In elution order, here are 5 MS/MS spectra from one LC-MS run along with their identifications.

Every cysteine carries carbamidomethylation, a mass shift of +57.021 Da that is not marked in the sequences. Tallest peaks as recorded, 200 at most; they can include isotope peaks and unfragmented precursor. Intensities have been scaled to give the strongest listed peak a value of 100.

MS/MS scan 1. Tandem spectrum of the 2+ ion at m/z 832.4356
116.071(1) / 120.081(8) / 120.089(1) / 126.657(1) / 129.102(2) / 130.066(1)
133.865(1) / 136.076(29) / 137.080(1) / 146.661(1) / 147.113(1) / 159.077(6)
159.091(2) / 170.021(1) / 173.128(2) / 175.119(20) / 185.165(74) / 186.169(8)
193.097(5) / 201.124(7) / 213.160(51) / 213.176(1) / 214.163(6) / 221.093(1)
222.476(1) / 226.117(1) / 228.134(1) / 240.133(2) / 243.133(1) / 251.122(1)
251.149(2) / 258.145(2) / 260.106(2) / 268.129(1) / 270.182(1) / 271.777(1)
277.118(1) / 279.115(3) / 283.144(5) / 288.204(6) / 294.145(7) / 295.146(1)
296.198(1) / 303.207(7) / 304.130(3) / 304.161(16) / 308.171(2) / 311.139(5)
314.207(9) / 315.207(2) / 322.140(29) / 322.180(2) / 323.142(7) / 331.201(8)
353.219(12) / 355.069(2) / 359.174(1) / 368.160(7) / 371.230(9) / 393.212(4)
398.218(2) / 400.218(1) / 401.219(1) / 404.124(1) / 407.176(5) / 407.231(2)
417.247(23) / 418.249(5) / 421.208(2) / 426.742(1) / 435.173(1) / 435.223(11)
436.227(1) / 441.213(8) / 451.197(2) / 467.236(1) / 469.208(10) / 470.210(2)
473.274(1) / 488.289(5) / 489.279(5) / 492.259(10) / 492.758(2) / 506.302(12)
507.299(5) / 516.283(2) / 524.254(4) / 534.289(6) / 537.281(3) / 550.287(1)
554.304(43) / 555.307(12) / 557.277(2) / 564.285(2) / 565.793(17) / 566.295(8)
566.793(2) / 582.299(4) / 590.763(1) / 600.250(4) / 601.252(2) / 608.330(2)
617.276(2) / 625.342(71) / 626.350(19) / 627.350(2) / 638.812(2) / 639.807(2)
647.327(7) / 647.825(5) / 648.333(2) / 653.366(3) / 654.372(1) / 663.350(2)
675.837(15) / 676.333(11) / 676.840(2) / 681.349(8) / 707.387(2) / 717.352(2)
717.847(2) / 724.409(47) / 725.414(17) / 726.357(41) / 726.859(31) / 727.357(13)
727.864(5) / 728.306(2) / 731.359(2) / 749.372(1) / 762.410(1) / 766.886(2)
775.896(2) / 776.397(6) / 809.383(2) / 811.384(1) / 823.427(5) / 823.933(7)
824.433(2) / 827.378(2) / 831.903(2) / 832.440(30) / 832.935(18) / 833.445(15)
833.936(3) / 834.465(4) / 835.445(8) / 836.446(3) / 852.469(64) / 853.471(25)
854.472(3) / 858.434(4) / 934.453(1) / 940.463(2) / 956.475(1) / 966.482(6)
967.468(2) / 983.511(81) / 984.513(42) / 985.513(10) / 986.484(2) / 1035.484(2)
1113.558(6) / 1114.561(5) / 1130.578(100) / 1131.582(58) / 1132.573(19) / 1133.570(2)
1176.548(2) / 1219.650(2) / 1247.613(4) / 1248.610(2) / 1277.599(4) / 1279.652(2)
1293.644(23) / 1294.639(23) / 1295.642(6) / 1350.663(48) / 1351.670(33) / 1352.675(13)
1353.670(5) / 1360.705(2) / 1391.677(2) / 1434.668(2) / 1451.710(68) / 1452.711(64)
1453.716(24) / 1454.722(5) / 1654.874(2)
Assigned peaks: 175.119: y1 +R; 304.161: y2 +E; 417.247: y3 +L; 554.304: y4 +H; 625.342: y5 +A; 724.409: y6 +V; 852.469: y7 +Q; 426.742: y7(2+); 983.511: y8 +M; 492.259: y8(2+); 1130.578: y9 +F; 565.793: y9(2+); 1293.644: y10 +Y; 647.327: y10(2+); 1350.663: y11 +G; 675.837: y11(2+); 1451.710: y12 +T; 726.357: y12(2+); 775.896: y13(2+) +V; 213.160: b2 +LV; 314.207: b3 +T; 371.230: b4 +G; 534.289: b5 +Y; 940.463: b8 +FMQ; 1247.613: b11 +VAH; 1360.705: b12 +L; 400.218: y3-NH3; 537.281: y4-NH3; 707.387: y6-NH3; 834.465: y7-H2O; 835.445: y7-NH3; 966.482: y8-NH3; 1113.558: y9-NH3; 557.277: y9-NH3(2+); 638.812: y10-NH3(2+); 1434.668: y12-NH3; 717.352: y12-H2O(2+); 766.886: y13-H2O(2+); 296.198: b3-H2O; 353.219: b4-H2O; 516.283: b5-H2O; 663.350: b6-H2O; 185.165: a2; 823.427: precursor-H2O(2+); 823.933: precursor-NH3(2+); 832.440: precursor(2+); 159.077: internal-TG; 173.128: internal-VT-CO; 193.097: internal-GY-CO; 201.124: internal-VT; 221.093: internal-GY; 228.134: internal-QV; 240.133: internal-VTG-H2O; 243.133: internal-LE; 251.122: internal-FM-CO; 251.149: internal-HL; 258.145: internal-VTG; 260.106: internal-MQ; 279.115: internal-FM; 283.144: internal-YF-CO; 304.130: internal-TGY-H2O; 308.171: internal-VAH; 311.139: internal-YF; 322.140: internal-TGY; 359.174: internal-MQV; 368.160: internal-GYF; 407.176: internal-FMQ; 421.208: internal-VTGY; 469.208: internal-TGYF; 120.081: imm(F); 136.076: imm(Y); 137.080: imm(Y) iso1; 186.169: a2 iso1; 214.163: b2 iso1; 315.207: b3 iso1; 323.142: internal-TGY iso1; 418.249: y3 iso1; 470.210: internal-TGYF iso1; 492.758: y8(2+) iso1; 555.307: y4 iso1; 566.295: y9(2+) iso1; 566.793: y9(2+) iso2; 626.350: y5 iso1; 627.350: y5 iso2; 647.825: y10(2+) iso1; 676.333: y11(2+) iso1; 676.840: y11(2+) iso2; 717.847: y12-H2O(2+) iso1; 725.414: y6 iso1; 726.859: y12(2+) iso1; 727.357: y12(2+) iso2; 727.864: y12(2+) iso3; 824.433: precursor-NH3(2+) iso1; 832.935: precursor(2+) iso1; 836.446: y7-NH3 iso1; 853.471: y7 iso1; 854.472: y7 iso2; 984.513: y8 iso1; 985.513: y8 iso2; 1114.561: y9-NH3 iso1; 1131.582: y9 iso1; 1248.610: b11 iso1; 1294.639: y10 iso1; 1295.642: y10 iso2; 1351.670: y11 iso1; 1352.675: y11 iso2; 1353.670: y11 iso3; 1452.711: y12 iso1; 1453.716: y12 iso2; 1454.722: y12 iso3
Shortlist:
1. LVTGYFMQVAHLER, confident, 99%

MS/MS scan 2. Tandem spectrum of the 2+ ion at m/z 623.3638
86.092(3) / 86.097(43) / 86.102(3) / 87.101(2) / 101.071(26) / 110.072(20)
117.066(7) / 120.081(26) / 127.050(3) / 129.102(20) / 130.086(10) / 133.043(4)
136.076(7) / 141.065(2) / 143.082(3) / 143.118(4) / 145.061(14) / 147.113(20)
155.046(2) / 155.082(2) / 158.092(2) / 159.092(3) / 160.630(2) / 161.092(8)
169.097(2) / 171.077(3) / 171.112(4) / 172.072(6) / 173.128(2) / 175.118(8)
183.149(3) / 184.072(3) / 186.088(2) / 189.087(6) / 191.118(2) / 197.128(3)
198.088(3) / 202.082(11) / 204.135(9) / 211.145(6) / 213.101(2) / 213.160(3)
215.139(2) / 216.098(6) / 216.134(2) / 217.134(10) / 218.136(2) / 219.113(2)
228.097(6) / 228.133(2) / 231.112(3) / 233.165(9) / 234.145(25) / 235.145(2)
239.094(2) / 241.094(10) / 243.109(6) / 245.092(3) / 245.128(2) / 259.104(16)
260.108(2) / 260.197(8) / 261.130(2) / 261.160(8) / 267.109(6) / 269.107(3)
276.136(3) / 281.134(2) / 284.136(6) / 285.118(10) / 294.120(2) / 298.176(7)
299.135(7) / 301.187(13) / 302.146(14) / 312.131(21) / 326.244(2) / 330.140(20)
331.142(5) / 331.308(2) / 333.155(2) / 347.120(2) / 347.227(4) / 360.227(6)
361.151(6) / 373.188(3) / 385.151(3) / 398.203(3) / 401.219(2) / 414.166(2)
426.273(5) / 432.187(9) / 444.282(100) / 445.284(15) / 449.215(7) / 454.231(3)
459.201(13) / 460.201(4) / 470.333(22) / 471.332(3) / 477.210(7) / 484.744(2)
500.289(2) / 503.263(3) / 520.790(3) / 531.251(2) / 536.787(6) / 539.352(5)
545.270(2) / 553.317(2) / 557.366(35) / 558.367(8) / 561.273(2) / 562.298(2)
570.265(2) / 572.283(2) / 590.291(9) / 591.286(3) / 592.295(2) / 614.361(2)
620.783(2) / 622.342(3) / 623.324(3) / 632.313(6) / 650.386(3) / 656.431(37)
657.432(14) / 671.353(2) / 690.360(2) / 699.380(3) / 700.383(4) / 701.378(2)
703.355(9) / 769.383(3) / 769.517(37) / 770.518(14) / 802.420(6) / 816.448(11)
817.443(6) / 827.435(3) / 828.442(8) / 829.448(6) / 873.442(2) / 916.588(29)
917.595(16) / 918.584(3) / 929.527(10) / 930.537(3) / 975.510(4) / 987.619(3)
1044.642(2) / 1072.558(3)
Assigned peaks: 147.113: y1 +K; 234.145: y2 +S; 347.227: y3 +L; 444.282: y4 +P; 557.366: y5 +L; 656.431: y6 +V; 769.517: y7 +L; 916.588: y8 +F; 987.619: y9 +A; 1044.642: y10 +G; 145.061: b2 +SG; 202.082: b3 +G; 259.104: b4 +G; 330.140: b5 +A; 477.210: b6 +F; 590.291: b7 +L; 129.102: y1-H2O; 130.086: y1-NH3; 216.134: y2-H2O; 426.273: y4-H2O; 539.352: y5-H2O; 127.050: b2-H2O; 184.072: b3-H2O; 241.094: b4-H2O; 312.131: b5-H2O; 459.201: b6-H2O; 572.283: b7-H2O; 671.353: b8-H2O; 117.066: a2; 302.146: a5; 449.215: a6; 562.298: a7; 614.361: precursor-H2O(2+); 172.072: internal-GGG; 183.149: internal-LP-CO; 186.088: internal-GGA; 191.118: internal-AF-CO; 211.145: internal-LP; 213.160: internal-LV; 219.113: internal-AF; 233.165: internal-FL-CO; 243.109: internal-GGGA; 261.160: internal-FL; 276.136: internal-GAF; 298.176: internal-PLS; 326.244: internal-LVL; 333.155: internal-GGAF; 360.227: internal-FLV; 86.097: imm(L/I); 120.081: imm(F); 87.101: imm(L/I) iso1; 235.145: y2 iso1; 260.108: b4 iso1; 331.142: b5 iso1; 445.284: y4 iso1; 460.201: b6-H2O iso1; 558.367: y5 iso1; 657.432: y6 iso1; 770.518: y7 iso1; 917.595: y8 iso1
Shortlist:
1. SGGGAFLVLPLSK, confident, 99%

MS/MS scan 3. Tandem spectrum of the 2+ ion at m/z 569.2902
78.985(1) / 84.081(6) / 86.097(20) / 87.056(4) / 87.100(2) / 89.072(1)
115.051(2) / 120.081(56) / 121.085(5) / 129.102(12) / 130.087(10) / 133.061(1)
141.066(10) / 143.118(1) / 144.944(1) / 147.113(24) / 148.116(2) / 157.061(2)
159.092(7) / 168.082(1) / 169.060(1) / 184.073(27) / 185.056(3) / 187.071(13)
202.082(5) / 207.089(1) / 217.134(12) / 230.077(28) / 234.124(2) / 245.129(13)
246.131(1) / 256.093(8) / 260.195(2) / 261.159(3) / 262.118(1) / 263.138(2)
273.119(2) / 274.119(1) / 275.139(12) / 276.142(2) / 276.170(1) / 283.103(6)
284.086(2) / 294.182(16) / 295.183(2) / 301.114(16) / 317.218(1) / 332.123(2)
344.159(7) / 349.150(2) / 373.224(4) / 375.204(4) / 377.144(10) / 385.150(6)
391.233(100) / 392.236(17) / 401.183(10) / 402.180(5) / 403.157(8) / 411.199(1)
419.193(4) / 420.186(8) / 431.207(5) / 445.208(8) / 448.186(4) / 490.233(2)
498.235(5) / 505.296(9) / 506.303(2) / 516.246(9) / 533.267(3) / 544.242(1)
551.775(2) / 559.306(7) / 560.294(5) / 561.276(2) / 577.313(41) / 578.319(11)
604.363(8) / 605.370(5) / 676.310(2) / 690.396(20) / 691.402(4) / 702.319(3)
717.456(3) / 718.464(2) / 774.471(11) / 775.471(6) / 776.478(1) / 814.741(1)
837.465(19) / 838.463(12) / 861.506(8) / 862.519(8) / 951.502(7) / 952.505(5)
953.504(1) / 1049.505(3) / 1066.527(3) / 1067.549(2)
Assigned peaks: 147.113: y1 +K; 294.182: y2 +F; 391.233: y3 +P; 577.313: y4 +W; 690.396: y5 +L; 837.465: y6 +F; 951.502: y7 +N; 1066.527: y8 +N[Deamidated]; 187.071: b2 +AN[Deamidated]; 301.114: b3 +N; 448.186: b4 +F; 129.102: y1-H2O; 130.087: y1-NH3; 276.170: y2-H2O; 373.224: y3-H2O; 559.306: y4-H2O; 1049.505: y8-NH3; 169.060: b2-H2O; 283.103: b3-H2O; 284.086: b3-NH3; 544.242: b5-NH3; 273.119: a3; 420.186: a4; 202.082: internal-N[Deamidated]N-CO; 217.134: internal-PF-CO; 230.077: internal-N[Deamidated]N; 234.124: internal-NF-CO; 245.129: internal-PF; 261.159: internal-FL; 262.118: internal-NF; 375.204: internal-NFL; 377.144: internal-N[Deamidated]NF; 431.207: internal-WPF; 490.233: internal-N[Deamidated]NFL; 84.081: imm(K-NH3); 86.097: imm(L/I); 87.056: imm(N); 120.081: imm(F); 159.092: imm(W); 87.100: imm(L/I) iso1; 121.085: imm(F) iso1; 148.116: y1 iso1; 246.131: internal-PF iso1; 295.183: y2 iso1; 392.236: y3 iso1; 578.319: y4 iso1; 691.402: y5 iso1; 838.463: y6 iso1; 952.505: y7 iso1; 953.504: y7 iso2
Shortlist:
1. AN[Deamidated]NFLWPFK, confident, 99%

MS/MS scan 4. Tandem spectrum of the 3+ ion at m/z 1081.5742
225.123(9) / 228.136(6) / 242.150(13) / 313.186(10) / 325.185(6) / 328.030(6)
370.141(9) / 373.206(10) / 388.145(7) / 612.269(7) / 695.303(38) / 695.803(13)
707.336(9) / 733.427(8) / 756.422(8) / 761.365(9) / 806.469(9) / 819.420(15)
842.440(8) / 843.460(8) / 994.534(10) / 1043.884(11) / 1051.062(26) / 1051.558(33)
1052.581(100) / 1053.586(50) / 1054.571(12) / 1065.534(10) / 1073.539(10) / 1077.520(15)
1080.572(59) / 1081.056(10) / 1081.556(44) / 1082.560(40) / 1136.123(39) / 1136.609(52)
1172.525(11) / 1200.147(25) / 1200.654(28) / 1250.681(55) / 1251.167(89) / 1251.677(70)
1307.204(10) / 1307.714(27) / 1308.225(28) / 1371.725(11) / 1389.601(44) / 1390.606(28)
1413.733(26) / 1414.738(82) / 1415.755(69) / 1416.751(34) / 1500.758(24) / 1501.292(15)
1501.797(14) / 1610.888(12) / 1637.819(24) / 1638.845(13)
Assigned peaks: 842.440: y8; 1052.581: y10 +PI; 756.422: y14(2+); 1610.888: y15 +V; 994.534: y18(2+) +DYV; 1051.062: y19(2+) +L; 1136.123: y21(2+) +GI; 1200.147: y22(2+) +Q; 1250.681: y23(2+) +T; 1307.204: y24(2+) +I; 1371.725: y25(2+) +E; 1500.758: y28(2+) +GNS; 242.150: b2 +LQ; 225.123: b2-NH3; 612.269: b6-NH3; 388.145: internal-GNSE; 1051.558: y19(2+) iso1; 1053.586: y10 iso1; 1200.654: y22(2+) iso1; 1307.714: y24(2+) iso1; 1308.225: y24(2+) iso2
Shortlist:
1. LQGNSEITQGILDYVVETTKPISPANQGIR with an M+1 precursor, fairly confident, 85%

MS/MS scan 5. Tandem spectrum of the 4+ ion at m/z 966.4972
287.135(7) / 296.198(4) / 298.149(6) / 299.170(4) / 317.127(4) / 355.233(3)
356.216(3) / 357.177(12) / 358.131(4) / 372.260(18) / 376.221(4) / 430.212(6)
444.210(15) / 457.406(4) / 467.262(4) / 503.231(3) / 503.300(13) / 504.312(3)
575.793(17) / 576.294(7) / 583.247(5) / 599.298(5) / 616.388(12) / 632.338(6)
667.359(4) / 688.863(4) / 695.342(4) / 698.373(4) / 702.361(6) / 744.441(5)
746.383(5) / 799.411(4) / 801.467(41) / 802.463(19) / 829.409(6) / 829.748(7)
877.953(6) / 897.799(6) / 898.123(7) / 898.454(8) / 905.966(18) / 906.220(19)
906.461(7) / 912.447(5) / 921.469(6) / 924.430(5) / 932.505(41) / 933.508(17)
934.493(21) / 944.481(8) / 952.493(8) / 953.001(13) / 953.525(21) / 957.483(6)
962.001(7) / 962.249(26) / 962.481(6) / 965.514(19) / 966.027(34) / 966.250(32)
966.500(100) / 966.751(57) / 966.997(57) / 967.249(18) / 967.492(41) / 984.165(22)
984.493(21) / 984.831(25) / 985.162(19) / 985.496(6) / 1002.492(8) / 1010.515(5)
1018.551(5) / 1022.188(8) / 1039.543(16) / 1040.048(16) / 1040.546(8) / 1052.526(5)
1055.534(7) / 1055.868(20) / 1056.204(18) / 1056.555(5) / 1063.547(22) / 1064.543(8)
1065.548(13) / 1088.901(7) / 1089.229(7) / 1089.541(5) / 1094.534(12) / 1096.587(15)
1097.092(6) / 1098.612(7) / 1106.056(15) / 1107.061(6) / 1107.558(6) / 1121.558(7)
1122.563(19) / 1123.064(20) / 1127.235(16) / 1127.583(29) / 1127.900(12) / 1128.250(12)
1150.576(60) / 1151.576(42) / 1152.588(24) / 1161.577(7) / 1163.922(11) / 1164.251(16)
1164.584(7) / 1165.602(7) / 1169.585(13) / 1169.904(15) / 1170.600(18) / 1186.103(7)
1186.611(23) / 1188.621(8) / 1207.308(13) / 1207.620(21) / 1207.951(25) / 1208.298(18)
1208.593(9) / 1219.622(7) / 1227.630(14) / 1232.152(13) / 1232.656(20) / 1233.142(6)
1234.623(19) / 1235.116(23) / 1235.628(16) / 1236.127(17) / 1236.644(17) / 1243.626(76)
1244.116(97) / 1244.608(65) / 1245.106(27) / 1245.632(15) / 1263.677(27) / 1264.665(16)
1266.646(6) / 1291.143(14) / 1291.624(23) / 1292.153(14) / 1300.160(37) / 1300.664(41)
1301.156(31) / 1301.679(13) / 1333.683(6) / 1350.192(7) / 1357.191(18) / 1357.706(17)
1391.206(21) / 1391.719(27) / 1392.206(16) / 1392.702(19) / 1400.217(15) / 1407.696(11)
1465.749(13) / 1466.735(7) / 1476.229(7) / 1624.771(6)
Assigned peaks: 372.260: y3 +KPK; 503.300: y4 +M; 616.388: y5 +L; 744.441: y6 +Q; 801.467: y7 +G; 932.505: y8 +M; 1063.547: y9 +M; 1150.576: y10 +S; 575.793: y10(2+); 1263.677: y11 +L; 632.338: y11(2+); 984.165: y27(3+); 1055.534: y29(3+) +TL; 1169.585: y32(3+) +QDV; 1207.308: y33(3+) +I; 356.216: b3 +EII; 599.298: b5 +QD; 698.373: b6 +V; 799.411: b7 +T; 746.383: b13(2+); 952.493: b17(2+); 1186.103: b22(2+); 1243.626: b23(2+) +D; 829.409: b23(3+); 1300.160: b24(2+) +I; 1400.217: b26(2+) +LS; 1465.749: b27(2+) +M; 355.233: y3-NH3; 1245.632: y11-H2O; 1056.555: b19-NH3(2+); 1234.623: b23-H2O(2+); 1291.143: b24-H2O(2+); 1291.624: b24-NH3(2+); 1391.206: b26-H2O(2+); 962.001: precursor-NH3(4+); 966.250: precursor(4+); 299.170: internal-GQL; 317.127: internal-MGQ; 357.177: internal-IQD; 430.212: internal-MGQL; 444.210: internal-QDVT; 583.247: internal-PQGGQD; 576.294: y10(2+) iso1; 802.463: y7 iso1; 829.748: b23(3+) iso1; 933.508: y8 iso1; 953.001: b17(2+) iso1; 962.249: precursor-NH3(4+) iso1; 966.500: precursor(4+) iso1; 966.751: precursor(4+) iso2; 966.997: precursor(4+) iso3; 984.493: y27(3+) iso1; 984.831: y27(3+) iso2; 985.162: y27(3+) iso3; 1055.868: y29(3+) iso1; 1056.204: y29(3+) iso2; 1064.543: y9 iso1; 1151.576: y10 iso1; 1152.588: y10 iso2; 1186.611: b22(2+) iso1; 1235.116: b23-H2O(2+) iso1; 1235.628: b23-H2O(2+) iso2; 1236.127: b23-H2O(2+) iso3; 1300.664: b24(2+) iso1; 1301.156: b24(2+) iso2; 1391.719: b26-H2O(2+) iso1
Shortlist:
1. EIIQDVTLHDLDVANARPQGGQDILSMMGQLMKPK with an M+1 precursor, fairly confident, 85%

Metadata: The sample was obtained from Homo sapiens. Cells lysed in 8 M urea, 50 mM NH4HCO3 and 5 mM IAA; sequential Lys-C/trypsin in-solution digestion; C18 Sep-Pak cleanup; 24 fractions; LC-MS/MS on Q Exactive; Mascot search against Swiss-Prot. The sample: run type: fraction series; strain: Hep3B; material: cells; health: hepatocellular carcinoma; method: Q Exactive, data-dependent LC-MS/MS; fraction: fraction 17. Ion dissociation was performed by HCD.